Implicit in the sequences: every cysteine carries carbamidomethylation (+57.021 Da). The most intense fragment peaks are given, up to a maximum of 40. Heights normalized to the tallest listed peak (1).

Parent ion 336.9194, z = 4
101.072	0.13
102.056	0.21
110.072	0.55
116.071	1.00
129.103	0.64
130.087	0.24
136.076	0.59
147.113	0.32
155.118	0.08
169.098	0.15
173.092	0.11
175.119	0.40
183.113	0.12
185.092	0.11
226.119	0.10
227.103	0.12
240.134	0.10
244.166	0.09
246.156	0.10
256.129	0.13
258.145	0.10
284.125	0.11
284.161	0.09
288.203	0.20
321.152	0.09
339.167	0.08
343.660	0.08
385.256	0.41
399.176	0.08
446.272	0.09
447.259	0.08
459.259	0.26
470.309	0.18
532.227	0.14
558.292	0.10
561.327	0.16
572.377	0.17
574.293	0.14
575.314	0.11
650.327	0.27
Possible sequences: {"HEQHHQYPLR": "99%"}
PTMs: none
Chemical formula: C59H85N21O16
Calculated mass: 1343.6483 Da
Precursor error: +0.1 ppm
Explained intensity: 33%
Protein match: Phosphodiesterase (Pde4d, E9PVU7)
Protein positions: 35-44
Protein's organism: Mus musculus
Precursor neutral mass: 1343.648 Da
Stretches of unproven order: H1-H4, H5-Q6
Explained peaks:
imm. Q 101.072
imm. E 102.056
imm. H 110.072
imm. Y 136.076
y1 175.119
y2 288.203
y3 385.256
b6^2+ 399.176
b4 532.227

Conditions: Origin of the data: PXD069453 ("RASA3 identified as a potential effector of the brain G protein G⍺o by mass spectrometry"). The sample was sourced from Mus musculus. Digestion was done with trypsin. MS/MS on Q Exactive Plus, fragmentation by HCD.